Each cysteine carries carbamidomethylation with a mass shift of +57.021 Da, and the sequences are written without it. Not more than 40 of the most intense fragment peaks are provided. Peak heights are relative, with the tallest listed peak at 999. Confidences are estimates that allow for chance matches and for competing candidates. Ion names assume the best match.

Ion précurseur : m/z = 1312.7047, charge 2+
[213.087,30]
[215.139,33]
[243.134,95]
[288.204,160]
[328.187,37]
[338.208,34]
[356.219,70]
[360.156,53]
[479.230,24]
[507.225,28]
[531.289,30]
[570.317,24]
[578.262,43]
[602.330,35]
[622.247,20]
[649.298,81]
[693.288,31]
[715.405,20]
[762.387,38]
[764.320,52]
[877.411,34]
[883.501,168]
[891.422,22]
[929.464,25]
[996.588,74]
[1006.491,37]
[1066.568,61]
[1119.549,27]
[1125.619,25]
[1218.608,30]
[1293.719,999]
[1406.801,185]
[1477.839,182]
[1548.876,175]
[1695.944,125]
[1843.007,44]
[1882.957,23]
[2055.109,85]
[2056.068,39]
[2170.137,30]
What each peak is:
- y(2) +LR, 288.204
- y(5) +GAD, 531.289
- y(6) +A, 602.330
- y(7) +L, 715.405
- y(9) +PA, 883.501
- y(10) +L, 996.588
- y(11) +E, 1125.619
- y(13) +PA, 1293.719
- y(14) +L, 1406.801
- y(15) +A, 1477.839
- y(16) +A, 1548.876
- y(17) +F, 1695.944
- y(18) +F, 1843.007
- y(20) +PD, 2055.109
- y(21) +D, 2170.137
- b(2) +EL, 243.134
- b(3) +L, 356.219
- b(5) +VD, 570.317
- b(8) +PDF, 929.464
- b(11) +FAA, 1218.608
- b(3)-H2O, 338.208
- a(2), 215.139
- internal DP, 213.087
- internal LVD, 328.187
- internal PDF, 360.156
- internal PDFF, 507.225
- internal PDFFA, 578.262
- internal PDFFAA, 649.298
Candidate: ELLVDPDFFAALPAELPALAGADLR - 99%
Chemical formula: C122H190N28O36
Calculated monoisotopic mass: 2623.3898 Da
Precursor error: +1.9 ppm
Matched intensity: 88%
Backbone bonds with an ion: 17 of 24
Protein: Tyrocidine synthase 3 (tycC3, A0ABY3YY77)
Residues: 660-684
Stretches of unproven order: E1-L2, P6-D7, P13-A14, P17-A18, G21-D23, L24-R25

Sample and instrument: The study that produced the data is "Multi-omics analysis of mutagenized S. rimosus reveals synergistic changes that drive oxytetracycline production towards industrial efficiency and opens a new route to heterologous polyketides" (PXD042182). This one is from Streptomyces rimosus subsp. rimosus. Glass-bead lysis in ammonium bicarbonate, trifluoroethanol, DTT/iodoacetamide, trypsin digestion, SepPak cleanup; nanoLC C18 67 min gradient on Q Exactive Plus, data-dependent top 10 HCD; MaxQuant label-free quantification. Sample details: material: cells. The digest was prepared with trypsin. Peaks come from MaxQuant's processed lists, in which most multiply charged fragments are given as 1+.